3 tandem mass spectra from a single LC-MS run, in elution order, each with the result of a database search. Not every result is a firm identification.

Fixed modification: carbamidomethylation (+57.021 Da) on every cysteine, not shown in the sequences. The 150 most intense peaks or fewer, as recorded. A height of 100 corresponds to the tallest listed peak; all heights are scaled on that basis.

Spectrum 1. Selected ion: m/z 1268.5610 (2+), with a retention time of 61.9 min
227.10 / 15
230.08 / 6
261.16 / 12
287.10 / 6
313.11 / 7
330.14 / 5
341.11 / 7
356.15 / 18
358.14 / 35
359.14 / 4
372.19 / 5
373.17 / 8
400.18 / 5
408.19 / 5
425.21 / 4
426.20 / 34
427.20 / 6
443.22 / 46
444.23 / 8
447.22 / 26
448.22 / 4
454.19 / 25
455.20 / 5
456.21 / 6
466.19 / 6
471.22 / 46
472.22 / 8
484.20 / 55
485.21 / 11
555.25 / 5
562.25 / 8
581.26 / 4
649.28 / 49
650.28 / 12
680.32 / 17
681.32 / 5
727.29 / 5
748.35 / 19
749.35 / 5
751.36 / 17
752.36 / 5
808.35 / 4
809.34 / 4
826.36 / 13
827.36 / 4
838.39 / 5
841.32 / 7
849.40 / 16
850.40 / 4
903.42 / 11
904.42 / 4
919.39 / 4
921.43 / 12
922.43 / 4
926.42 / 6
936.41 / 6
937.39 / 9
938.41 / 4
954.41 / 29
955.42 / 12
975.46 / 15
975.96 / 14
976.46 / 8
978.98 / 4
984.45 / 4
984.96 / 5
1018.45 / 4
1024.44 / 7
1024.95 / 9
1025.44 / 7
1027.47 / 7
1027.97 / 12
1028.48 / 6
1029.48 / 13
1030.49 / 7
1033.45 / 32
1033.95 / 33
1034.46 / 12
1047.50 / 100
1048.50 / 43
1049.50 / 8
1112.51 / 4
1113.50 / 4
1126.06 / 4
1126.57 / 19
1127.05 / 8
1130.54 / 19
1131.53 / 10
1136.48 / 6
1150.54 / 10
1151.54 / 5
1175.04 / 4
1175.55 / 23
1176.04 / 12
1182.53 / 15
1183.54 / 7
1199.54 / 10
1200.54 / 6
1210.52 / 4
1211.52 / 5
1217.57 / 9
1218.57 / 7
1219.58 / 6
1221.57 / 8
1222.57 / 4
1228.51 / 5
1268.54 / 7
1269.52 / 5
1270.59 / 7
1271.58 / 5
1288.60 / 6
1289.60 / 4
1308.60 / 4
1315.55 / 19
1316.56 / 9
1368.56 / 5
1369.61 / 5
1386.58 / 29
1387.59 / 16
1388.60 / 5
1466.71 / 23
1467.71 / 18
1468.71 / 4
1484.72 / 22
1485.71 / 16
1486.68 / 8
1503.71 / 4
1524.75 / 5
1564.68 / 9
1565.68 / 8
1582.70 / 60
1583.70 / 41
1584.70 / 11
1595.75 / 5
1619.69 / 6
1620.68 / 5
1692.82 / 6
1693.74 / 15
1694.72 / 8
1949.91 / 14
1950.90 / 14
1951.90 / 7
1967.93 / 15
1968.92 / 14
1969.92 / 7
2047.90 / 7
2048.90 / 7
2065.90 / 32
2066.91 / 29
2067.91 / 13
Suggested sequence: AGDNIPEEQPVAST[+79.9663]PTTVSDGENK (99%)
Modifications: phosphorylation on T14
Molecular formula: C101H163N28O46P
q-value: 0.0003
Measured neutral mass: 2535.107 Da
Order taken from the database: A1-N4, P6-E8, P10-V11, P15-T16, G21-E22, N23-K24
Annotation:
227.10 → int PE
230.08 → int DN
261.16 → y2
287.10 → int GDN
330.14 → a4
341.11 → b4-NH3
356.15 → int PEE
358.14 → b4
359.14 → b4 iso1
372.19 → y3-H2O
373.17 → y3-NH3
400.18 → int GDNI
443.22 → a5
444.23 → a5 iso1
447.22 → y4
448.22 → y4 iso1
454.19 → b5-NH3
455.20 → b5-NH3 iso1
471.22 → b5
472.22 → b5 iso1
484.20 → int PEEQ
485.21 → int PEEQ iso1
562.25 → y5
581.26 → int PEEQP
649.28 → y6
650.28 → y6 iso1
680.32 → int PEEQPV
681.32 → int PEEQPV iso1
748.35 → y7
749.35 → y7 iso1
808.35 → b8-H2O
809.34 → b8-NH3
826.36 → b8
827.36 → b8 iso1
849.40 → y8
850.40 → y8 iso1
926.42 → a9
936.41 → b9-H2O
937.39 → b9-NH3
954.41 → b9
955.42 → b9 iso1
984.45 → y19-H3PO4++
984.96 → y19-H3PO4++ iso1
1024.44 → y19-H2O++
1024.95 → y19-H2O++ iso1
1025.44 → y19-H2O++ iso2
1029.48 → y10-H2O
1030.49 → y10-H2O iso1
1033.45 → y19++
1033.95 → y19++ iso1
1034.46 → y19++ iso2
1047.50 → y10
1048.50 → y10 iso1
1049.50 → y10 iso2
1130.54 → y11-H3PO4
1131.53 → y11-H3PO4 iso1
1150.54 → b11
1151.54 → b11 iso1
1217.57 → y12-H3PO4
1218.57 → y12-H3PO4 iso1
1221.57 → b12
1222.57 → b12 iso1
1228.51 → y11
1288.60 → y13-H3PO4
1289.60 → y13-H3PO4 iso1
1308.60 → b13
1315.55 → y12
1316.56 → y12 iso1
1368.56 → y13-H2O
1386.58 → y13
1387.59 → y13 iso1
1388.60 → y13 iso2
1484.72 → y15-H3PO4
1564.68 → y15-H2O
1565.68 → y15-H2O iso1
1582.70 → y15
1583.70 → y15 iso1
1584.70 → y15 iso2
1693.74 → y16-NH3
1967.93 → y19-H3PO4
1968.92 → y19-H3PO4 iso1
1969.92 → y19-H3PO4 iso2
2047.90 → y19-H2O
2048.90 → y19-H2O iso1
2065.90 → y19
2066.91 → y19 iso1
2067.91 → y19 iso2

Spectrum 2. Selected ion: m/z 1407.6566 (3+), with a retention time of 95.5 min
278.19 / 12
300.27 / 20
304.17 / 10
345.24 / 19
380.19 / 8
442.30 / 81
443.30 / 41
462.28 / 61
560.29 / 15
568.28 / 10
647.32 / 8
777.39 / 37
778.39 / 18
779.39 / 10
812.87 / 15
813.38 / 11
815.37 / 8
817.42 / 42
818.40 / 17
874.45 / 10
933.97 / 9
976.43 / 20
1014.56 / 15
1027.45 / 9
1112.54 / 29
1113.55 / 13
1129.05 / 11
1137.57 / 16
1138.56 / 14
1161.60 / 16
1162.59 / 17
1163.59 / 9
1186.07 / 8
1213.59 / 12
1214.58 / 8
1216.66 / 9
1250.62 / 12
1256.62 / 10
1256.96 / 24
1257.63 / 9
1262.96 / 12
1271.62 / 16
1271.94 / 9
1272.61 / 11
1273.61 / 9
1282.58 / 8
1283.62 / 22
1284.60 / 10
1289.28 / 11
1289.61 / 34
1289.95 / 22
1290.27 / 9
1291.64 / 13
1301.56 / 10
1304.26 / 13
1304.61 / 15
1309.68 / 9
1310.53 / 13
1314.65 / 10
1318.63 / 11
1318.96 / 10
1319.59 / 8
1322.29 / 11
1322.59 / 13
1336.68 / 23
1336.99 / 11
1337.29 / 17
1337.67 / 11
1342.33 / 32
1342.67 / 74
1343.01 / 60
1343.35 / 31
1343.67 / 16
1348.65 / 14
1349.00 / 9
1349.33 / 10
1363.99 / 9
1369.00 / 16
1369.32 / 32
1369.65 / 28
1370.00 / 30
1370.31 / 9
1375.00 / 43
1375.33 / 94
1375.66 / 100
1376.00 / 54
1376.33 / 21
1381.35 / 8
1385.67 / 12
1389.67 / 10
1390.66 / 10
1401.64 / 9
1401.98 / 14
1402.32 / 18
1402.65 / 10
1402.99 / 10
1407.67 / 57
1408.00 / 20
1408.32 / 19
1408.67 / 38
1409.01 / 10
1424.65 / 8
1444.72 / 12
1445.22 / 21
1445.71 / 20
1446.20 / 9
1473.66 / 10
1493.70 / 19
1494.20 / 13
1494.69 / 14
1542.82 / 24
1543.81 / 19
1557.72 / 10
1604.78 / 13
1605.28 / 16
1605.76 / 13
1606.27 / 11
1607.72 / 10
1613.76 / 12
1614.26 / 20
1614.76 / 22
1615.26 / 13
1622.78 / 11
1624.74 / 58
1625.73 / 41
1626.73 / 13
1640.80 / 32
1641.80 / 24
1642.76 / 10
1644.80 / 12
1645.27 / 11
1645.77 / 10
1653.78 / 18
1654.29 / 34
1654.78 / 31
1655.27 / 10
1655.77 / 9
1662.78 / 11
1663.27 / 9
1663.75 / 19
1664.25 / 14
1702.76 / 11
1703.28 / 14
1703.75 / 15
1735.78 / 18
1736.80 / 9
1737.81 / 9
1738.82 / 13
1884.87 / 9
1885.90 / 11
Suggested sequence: AVSPPHLDGPPS[+79.9663]PRS[+79.9663]PVIGSEVFLPNSNHVASGAGEAEER (90%)
Modifications: phosphorylation on S12 and phosphorylation on S15
Molecular formula: C176H276N52O65P2
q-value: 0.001
Measured neutral mass: 4219.948 Da
Order taken from the database: A1-D8, P10-S12, P13-S15, P16-V22, F23-L24, P25-V30, A31-E38, E39-R40
Annotation:
304.17 → y2
560.29 → int PPHLD
812.87 → y16++
813.38 → y16++ iso1
817.42 → b8
874.45 → b9
933.97 → b18-H3PO4++
976.43 → y10
1137.57 → b12-H3PO4
1138.56 → b12-H3PO4 iso1
1283.62 → y25++
1375.00 → parent-H3PO4+++
1375.33 → parent-H3PO4+++ iso1
1375.66 → parent-H3PO4+++ iso2
1376.00 → parent-H3PO4+++ iso3
1401.64 → parent-H2O+++
1401.98 → parent-H2O+++ iso1
1402.32 → parent-H2O+++ iso2
1402.65 → parent-H2O+++ iso3
1444.72 → y28-H3PO4++
1445.22 → y28-H3PO4++ iso1
1445.71 → y28-H3PO4++ iso2
1493.70 → y28++
1494.20 → y28++ iso1
1494.69 → y28++ iso2
1557.72 → b15-H3PO4
1607.72 → y16-NH3
1624.74 → y16
1625.73 → y16 iso1
1626.73 → y16 iso2
1653.78 → y32-H3PO4++
1654.29 → y32-H3PO4++ iso1
1654.78 → y32-H3PO4++ iso2
1655.27 → y32-H3PO4++ iso3
1702.76 → y32++
1884.87 → y18
1885.90 → b37-H2O++

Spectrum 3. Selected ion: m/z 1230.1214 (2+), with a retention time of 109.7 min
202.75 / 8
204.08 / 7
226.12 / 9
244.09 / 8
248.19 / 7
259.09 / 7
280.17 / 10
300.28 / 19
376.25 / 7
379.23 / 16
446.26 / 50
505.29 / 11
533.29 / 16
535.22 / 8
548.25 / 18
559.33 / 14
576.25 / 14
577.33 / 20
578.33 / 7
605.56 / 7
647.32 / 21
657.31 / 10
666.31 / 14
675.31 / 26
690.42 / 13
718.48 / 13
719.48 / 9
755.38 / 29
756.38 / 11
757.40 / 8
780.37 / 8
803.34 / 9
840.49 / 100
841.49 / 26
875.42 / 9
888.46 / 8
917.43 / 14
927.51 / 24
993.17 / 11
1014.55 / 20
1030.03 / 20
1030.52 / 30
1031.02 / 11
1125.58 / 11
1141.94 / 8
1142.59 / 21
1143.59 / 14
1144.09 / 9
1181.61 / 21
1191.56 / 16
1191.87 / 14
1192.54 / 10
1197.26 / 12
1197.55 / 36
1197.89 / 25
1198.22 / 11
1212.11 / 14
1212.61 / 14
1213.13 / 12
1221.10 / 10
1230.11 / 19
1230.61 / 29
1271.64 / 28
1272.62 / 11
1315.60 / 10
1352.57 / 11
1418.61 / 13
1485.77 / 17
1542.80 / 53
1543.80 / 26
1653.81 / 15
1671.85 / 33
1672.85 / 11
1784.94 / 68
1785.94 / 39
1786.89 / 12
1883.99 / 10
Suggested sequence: TPS[+79.9663]PLVLEGTIEQSSPPLSPTTK (55%); alternatively T[+79.9663]PSPLVLEGTIEQSSPPLSPTTK (45%)
The peaks do not settle the modification site.
Measured neutral mass: 2458.228 Da
Annotation for the leading candidate:
446.26 → y4
533.29 → y5
548.25 → a5
576.25 → b5
577.33 → b6-H3PO4
647.32 → a6
657.31 → b6-H2O
675.31 → b6
690.42 → b7-H3PO4
840.49 → y8
841.49 → y8 iso1
917.43 → b8
927.51 → y9
1014.55 → y10
1125.58 → y11-NH3
1142.59 → y11
1143.59 → y11 iso1
1221.10 → parent-H2O++
1271.64 → y12
1485.77 → y14
1542.80 → y15
1543.80 → y15 iso1
1653.81 → y16-H2O
1671.85 → y16
1672.85 → y16 iso1
1784.94 → y17
1785.94 → y17 iso1
1883.99 → y18

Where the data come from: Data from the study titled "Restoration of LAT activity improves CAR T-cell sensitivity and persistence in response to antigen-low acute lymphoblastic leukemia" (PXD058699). Derived from Homo sapiens. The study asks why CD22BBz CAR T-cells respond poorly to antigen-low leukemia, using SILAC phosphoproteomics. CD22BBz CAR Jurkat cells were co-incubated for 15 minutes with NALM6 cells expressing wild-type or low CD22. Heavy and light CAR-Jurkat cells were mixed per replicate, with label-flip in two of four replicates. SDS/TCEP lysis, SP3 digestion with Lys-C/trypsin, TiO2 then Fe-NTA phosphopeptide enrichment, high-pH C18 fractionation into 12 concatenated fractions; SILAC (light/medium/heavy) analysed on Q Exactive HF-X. Sample details: strain: Jurkat (CD22BBz CAR clone) co-incubated with NALM6; material: cells; time: 15 min co-incubation; extract: phosphopeptides (TiO2 and Fe-NTA enrichment); fraction: high pH fraction 5. The peptides result from digestion with trypsin. How were the spectra acquired? On Q Exactive HF-X, using HCD.